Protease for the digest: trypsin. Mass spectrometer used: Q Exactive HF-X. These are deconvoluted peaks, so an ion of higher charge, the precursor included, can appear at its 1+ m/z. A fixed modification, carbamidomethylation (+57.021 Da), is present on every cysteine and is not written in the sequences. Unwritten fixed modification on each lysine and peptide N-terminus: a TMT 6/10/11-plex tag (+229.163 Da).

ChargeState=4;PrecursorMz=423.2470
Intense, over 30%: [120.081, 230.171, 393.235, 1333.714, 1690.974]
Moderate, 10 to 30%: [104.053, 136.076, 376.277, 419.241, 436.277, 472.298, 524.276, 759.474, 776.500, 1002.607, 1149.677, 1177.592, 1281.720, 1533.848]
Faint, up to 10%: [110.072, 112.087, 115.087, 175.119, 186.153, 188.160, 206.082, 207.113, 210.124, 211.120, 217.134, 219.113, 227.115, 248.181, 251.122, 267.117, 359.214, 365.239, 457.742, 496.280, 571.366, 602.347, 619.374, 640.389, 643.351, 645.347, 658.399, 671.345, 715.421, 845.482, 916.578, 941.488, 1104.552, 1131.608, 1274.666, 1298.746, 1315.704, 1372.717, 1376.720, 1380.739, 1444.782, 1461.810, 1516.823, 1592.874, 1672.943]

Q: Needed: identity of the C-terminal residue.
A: K, lysine.

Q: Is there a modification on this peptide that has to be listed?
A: No modification to report.

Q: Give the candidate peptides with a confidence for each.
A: YMFSRPFRK
Estimated confidence: 99%

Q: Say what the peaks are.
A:
y1	376.277
y4	776.500
b1	393.235
b2	524.276
b3	671.345
b5++	457.742
y4-NH3	759.474
y6-NH3	1002.607
y7-NH3	1149.677
a1	365.239
a2	496.280
a3	643.351
M immonium	104.053
R-NH3 immonium	112.087
F immonium	120.081
Y immonium	136.076
cleaved tag	230.171

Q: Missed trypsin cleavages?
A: 1 skipped, after R8.

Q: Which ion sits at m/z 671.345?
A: At m/z 671.345 the ion is b3, which denotes the first 3 residues (YMF), charge 1+.

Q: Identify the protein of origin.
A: Large ribosomal subunit protein eL21 (RPL21, P46778), residues 13 to 21.